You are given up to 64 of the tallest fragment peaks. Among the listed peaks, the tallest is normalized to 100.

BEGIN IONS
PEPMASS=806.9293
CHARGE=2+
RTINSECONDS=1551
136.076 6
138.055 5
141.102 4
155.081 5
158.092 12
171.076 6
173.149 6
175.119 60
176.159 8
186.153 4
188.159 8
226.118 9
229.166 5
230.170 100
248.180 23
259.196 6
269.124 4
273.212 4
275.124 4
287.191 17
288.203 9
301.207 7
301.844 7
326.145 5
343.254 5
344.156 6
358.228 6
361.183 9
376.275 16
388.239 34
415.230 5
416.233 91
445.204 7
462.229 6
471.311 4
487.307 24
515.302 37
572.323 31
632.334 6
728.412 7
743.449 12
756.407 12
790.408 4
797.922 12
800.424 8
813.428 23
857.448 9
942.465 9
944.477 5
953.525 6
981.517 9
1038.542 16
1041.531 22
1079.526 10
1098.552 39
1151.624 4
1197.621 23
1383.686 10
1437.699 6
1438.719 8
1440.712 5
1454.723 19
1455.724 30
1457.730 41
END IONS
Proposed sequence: [TMT6plex]-GEVGPSGPAGLTGQ[Deamidated]R, probability 98%
Molecular formula: C65[13C]4H114N19[15N]O24
Intensity explained: 68%
Bond coverage: 12 of 14
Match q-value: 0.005
Source protein: Type I collagen (A0A3G1ZIU1)
Residues the ladder does not order: P8-A9, G13-Q14
Peak identities: 155.081 is GP internal, 158.092 is y1-NH3, 175.119 is y1, 226.118 is GPA internal, 230.170 is whole tag, 259.196 is a1, 287.191 is b1, 344.156 is y3-NH3, 361.183 is y3, 388.239 is a2, 416.233 is b2, 445.204 is y4-NH3, 462.229 is y4, 487.307 is a3, 515.302 is b3, 572.323 is b4, 632.334 is y6, 728.412 is a6, 756.407 is b6, 797.922 is precursor-H2O++, 800.424 is y8, 813.428 is b7, 857.448 is y9, 944.477 is y10, 953.525 is a9, 981.517 is b9, 1038.542 is b10, 1041.531 is y11, 1098.552 is y12, 1151.624 is b11, 1197.621 is y13

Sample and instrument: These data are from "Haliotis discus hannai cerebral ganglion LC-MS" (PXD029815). The sample was obtained from Haliotis discus hannai. Sample details: run type: fraction series; material: cerebral ganglion; time of day: 00:00 (group D) and 12:00 (group L) mixed in TMT set. Protease for the digest: trypsin. Acquired on LTQ FT with HCD.